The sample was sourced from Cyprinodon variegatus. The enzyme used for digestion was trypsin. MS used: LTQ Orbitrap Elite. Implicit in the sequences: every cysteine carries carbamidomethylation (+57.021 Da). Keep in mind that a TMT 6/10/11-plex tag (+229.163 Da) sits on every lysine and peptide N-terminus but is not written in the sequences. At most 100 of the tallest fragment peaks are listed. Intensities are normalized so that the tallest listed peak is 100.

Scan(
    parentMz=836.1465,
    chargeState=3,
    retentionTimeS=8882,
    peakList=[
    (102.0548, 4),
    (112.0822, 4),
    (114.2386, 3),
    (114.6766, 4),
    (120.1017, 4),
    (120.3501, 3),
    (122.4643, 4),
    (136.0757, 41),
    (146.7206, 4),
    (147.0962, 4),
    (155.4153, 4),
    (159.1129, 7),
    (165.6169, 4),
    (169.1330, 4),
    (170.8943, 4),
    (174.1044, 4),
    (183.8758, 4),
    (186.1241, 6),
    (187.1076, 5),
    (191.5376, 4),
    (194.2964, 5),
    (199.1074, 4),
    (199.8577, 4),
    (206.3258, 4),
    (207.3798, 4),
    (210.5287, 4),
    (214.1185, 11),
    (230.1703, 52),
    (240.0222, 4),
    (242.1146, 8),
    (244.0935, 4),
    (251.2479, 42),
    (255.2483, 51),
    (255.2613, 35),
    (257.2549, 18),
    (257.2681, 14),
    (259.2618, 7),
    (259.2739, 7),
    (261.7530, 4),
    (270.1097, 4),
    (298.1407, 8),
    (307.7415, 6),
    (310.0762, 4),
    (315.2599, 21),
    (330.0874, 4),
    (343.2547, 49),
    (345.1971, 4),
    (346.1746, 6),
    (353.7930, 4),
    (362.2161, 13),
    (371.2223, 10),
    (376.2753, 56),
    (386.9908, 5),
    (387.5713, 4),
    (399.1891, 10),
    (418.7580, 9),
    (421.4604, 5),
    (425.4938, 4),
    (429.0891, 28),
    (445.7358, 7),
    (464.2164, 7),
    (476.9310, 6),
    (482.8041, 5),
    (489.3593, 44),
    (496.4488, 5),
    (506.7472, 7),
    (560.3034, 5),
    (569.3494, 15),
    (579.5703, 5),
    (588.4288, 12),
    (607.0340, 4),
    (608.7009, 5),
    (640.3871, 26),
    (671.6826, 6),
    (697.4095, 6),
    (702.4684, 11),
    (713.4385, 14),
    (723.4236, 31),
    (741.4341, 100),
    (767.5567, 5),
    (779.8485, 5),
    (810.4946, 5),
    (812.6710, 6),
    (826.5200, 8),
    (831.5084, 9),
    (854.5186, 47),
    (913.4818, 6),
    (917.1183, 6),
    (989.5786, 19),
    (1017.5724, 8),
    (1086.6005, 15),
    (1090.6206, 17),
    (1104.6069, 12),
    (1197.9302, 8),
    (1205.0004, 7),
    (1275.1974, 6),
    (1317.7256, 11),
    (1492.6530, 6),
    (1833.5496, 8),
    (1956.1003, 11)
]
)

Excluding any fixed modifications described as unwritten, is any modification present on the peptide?
No.

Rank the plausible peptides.
IPEATIYSVNVTGTENVIK
Assignment confidence: confident, 99%

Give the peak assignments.
102.0548 = immonium E, 136.0757 = immonium Y, 159.1129 = internal SV-CO, 186.1241 = internal VN-CO, 187.1076 = internal SV, 214.1185 = internal VN, 230.1703 = tag ion, 244.0935 = internal EN, 298.1407 = internal PEA, 315.2599 = a1, 343.2547 = b1, 376.2753 = y1, 399.1891 = internal PEAT, 464.2164 = internal YSVN, 489.3593 = y2, 569.3494 = b3, 588.4288 = y3, 640.3871 = b4, 702.4684 = y4, 713.4385 = a5, 723.4236 = b5-H2O, 741.4341 = b5, 826.5200 = a6, 831.5084 = y5, 854.5186 = b6, 989.5786 = y7, 1017.5724 = b7, 1086.6005 = b8-H2O, 1090.6206 = y8, 1104.6069 = b8, 1317.7256 = b10